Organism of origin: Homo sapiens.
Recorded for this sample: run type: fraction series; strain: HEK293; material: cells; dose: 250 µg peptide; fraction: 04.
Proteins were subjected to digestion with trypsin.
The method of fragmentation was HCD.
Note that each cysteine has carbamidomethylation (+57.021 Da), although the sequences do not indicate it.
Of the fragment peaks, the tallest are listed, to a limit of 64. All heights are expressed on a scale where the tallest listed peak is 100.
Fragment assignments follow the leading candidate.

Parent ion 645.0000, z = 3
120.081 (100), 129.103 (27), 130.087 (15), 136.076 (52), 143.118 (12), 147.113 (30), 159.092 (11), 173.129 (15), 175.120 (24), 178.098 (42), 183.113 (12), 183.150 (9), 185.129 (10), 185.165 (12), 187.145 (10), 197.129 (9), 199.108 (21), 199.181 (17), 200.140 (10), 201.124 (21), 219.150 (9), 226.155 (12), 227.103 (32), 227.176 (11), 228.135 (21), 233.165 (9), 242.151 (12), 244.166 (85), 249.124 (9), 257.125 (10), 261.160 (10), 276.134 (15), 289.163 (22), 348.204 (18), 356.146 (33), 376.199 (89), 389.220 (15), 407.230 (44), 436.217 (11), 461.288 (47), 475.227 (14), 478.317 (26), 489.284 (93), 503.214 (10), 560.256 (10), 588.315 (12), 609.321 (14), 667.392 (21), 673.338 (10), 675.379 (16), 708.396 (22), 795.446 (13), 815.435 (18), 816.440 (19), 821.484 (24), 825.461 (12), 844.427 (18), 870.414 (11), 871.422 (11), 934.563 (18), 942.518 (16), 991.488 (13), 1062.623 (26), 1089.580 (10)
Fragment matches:
- Imm-F, 120.081
- y2, 244.166
- Imm-Y, 136.076
- y3, 407.230
- int PEE, 356.146
- y1, 147.113
- y1-H2O, 129.103
- y5, 667.392
- b7, 844.427
- y7, 942.518
- y3-H2O, 389.220
- y1-NH3, 130.087
- y6, 795.446
- b8, 991.488
- y2-H2O, 226.155
- y8, 1089.580
- int PEEF, 503.214
Putative peptide: (ac)-YGLIPEEFFQFLYPK (confidence 0.99)
Monoisotopic mass: 1931.9709 Da
Intensity explained: 36%
Protein match: ATP synthase peripheral stalk subunit b, mitochondrial (ATP5PB, P24539)
Protein positions: 56-70
Organism: Homo sapiens
Neutral mass: 1931.978 Da
Residues whose order the peaks leave open: Y1-E7, F11-L12